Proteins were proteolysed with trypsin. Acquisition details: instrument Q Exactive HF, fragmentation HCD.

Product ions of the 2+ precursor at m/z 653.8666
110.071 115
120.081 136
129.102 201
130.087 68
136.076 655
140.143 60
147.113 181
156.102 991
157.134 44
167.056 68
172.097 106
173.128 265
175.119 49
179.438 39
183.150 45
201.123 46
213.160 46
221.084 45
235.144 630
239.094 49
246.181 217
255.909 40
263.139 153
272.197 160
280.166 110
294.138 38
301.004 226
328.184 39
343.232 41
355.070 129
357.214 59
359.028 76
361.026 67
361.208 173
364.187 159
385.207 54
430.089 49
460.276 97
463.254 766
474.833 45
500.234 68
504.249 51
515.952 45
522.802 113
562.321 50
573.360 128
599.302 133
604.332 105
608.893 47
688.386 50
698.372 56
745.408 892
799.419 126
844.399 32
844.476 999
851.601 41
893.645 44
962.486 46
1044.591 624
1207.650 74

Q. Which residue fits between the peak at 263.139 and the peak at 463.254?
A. Gap 200.115: lysine (K) with lactylation, residue mass 200.116.

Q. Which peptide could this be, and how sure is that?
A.
* VYK(lac)VGDIVDVK, probability 90%

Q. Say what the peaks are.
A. 147.113: y1 +K; 246.181: y2 +V; 361.208: y3 +D; 460.276: y4 +V; 573.360: y5 +I; 688.386: y6 +D; 745.408: y7 +G; 844.476: y8 +V; 1044.591: y9 +K(lac); 522.802: y9^2+; 1207.650: y10 +Y; 604.332: y10^2+; 263.139: b2 +VY; 463.254: b3 +K(lac); 562.321: b4 +V; 129.102: y1-H2O; 130.087: y1-NH3; 235.144: a2; 213.160: internal-IV; 328.184: internal-DIV; 357.214: internal-K(lac)VG; 364.187: internal-YK(lac); 385.207: internal-VGDI; 136.076: Y immonium

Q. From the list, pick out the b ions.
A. b2, b3 and b4.